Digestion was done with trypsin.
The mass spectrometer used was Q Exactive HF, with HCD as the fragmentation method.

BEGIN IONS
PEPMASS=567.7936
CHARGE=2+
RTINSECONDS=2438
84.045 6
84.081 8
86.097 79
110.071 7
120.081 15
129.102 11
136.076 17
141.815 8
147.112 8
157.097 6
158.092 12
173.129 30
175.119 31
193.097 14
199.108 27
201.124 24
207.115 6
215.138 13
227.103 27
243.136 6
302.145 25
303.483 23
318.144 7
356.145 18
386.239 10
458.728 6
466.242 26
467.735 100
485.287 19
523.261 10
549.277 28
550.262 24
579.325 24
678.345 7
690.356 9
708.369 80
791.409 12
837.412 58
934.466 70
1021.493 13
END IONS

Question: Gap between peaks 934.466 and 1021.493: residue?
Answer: The observed gap, 87.027, agrees with the residue mass of serine (S), 87.032.

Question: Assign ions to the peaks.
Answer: 175.119 y1 +R | 466.242 y3 +YQ | 579.325 y4 +L | 708.369 y5 +E | 837.412 y6 +E | 934.466 y7 +P | 467.735 y7^2 | 1021.493 y8 +S | 201.124 b2 +IS | 158.092 y1-NH3 | 690.356 y5-H2O | 458.728 y7-H2O^2 | 173.129 a2 | 199.108 int(PE-CO) | 215.138 int(EL-CO) | 227.103 int(PE) | 243.136 int(EL) | 356.145 int(PEE) | 84.045 immonium E-H2O | 86.097 immonium L/I | 136.076 immonium Y

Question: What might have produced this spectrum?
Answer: ISPEELYQR
Probability correct: 99%
Could also be: none in contention

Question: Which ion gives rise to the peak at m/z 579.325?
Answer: The peak at m/z 579.325 belongs to y4, i.e. the last 4 residues (LYQR), charge 1+.